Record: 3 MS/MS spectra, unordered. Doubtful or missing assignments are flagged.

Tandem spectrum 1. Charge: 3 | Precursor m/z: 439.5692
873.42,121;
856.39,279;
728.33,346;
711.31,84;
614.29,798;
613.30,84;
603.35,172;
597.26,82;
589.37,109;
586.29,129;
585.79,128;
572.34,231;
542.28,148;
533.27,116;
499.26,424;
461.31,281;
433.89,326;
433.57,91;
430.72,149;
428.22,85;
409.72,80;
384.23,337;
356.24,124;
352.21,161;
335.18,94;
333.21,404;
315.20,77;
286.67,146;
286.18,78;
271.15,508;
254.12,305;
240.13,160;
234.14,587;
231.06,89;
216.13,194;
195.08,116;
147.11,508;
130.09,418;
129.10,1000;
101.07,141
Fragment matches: {"147.11": "y1+", "234.14": "y2+", "333.21": "y3+", "461.31": "y4+", "589.37": "y5+", "352.21": "y6++", "409.72": "y7++", "271.15": "b2+", "384.23": "b3+", "499.26": "b4+", "614.29": "b5+", "728.33": "b6+", "856.39": "b7+", "542.28": "b9++", "585.79": "b10++", "129.10": "y1-H2O+", "130.09": "y1-NH3+", "216.13": "y2-H2O+", "315.20": "y3-H2O+", "572.34": "y5-NH3+", "286.18": "y5-H2O++", "286.67": "y5-NH3++", "254.12": "b2-NH3+", "597.26": "b5-NH3+", "711.31": "b6-NH3+", "533.27": "b9-H2O++", "356.24": "a3+", "586.29": "a5+", "433.57": "precursor-H2O+++", "433.89": "precursor-NH3+++", "231.06": "N(+0.98)D internal", "101.07": "imm Q"}
Possible sequences:
1. NRIN(+0.98)DNQKVSK | 0.99
Calculated mass: 1315.6844 Da
Explained intensity: 90%
Residues the ladder does not order: N1-R2

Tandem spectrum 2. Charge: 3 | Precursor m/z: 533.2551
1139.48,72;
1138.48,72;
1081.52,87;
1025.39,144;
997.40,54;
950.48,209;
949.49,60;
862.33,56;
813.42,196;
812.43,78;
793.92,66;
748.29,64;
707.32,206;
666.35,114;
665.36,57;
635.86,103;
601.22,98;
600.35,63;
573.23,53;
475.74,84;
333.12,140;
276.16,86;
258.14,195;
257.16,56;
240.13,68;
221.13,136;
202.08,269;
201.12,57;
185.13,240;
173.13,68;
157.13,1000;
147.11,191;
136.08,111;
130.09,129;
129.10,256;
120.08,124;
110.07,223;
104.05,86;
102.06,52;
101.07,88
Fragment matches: {"147.11": "y1+", "276.16": "y2+", "666.35": "y6+", "813.42": "y7+", "950.48": "y8+", "475.74": "y8++", "1081.52": "y9+", "707.32": "y12++", "185.13": "b2+", "129.10": "y1-H2O+", "130.09": "y1-NH3+", "258.14": "y2-H2O+", "157.13": "a2+", "173.13": "LS-CO internal", "201.12": "LS internal", "202.08": "SN internal", "333.12": "SNM internal", "104.05": "imm M", "110.07": "imm H", "120.08": "imm F", "136.08": "imm Y"}
Possible sequences:
1. ALSNMMHFGGYIQ(+0.98)K | 0.95
Calculated mass: 1596.7429 Da
Explained intensity: 74%
Residues the ladder does not order: A1-L2, S3-M5, G9-I12

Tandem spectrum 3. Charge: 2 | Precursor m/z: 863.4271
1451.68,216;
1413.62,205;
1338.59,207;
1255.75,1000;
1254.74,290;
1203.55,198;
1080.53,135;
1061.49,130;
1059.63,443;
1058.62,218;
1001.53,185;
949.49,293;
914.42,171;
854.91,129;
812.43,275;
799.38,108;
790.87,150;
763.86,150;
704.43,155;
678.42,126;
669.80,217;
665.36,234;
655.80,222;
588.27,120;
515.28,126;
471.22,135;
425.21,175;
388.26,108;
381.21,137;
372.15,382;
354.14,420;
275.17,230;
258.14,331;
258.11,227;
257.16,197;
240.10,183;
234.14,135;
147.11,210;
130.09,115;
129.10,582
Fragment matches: {"147.11": "y1+", "275.17": "y2+", "388.26": "y3+", "665.36": "y6+", "812.43": "y7+", "949.49": "y8+", "1080.53": "y9+", "1413.62": "y12+", "763.86": "y13++", "799.38": "y14++", "515.28": "b5+", "914.42": "b8+", "1061.49": "b9+", "588.27": "b11++", "1338.59": "b12+", "669.80": "b12++", "1451.68": "b13+", "129.10": "y1-H2O+", "130.09": "y1-NH3+", "257.16": "y2-H2O+", "258.14": "y2-NH3+", "854.91": "precursor-NH3++"}
Possible sequences:
1. KALSN(+0.98)MMHFGGYIQK | 0.80
2. another sequence or form | 0.20

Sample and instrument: Sample organism: Homo sapiens. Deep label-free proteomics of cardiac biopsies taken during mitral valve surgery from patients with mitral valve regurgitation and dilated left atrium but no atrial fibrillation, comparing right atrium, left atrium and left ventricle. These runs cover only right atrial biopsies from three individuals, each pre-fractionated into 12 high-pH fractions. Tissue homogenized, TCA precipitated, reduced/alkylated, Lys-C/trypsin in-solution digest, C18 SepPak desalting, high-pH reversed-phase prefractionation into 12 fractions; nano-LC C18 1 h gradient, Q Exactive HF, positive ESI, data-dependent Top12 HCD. Proteins were proteolysed with trypsin. Fragment ions were generated by HCD.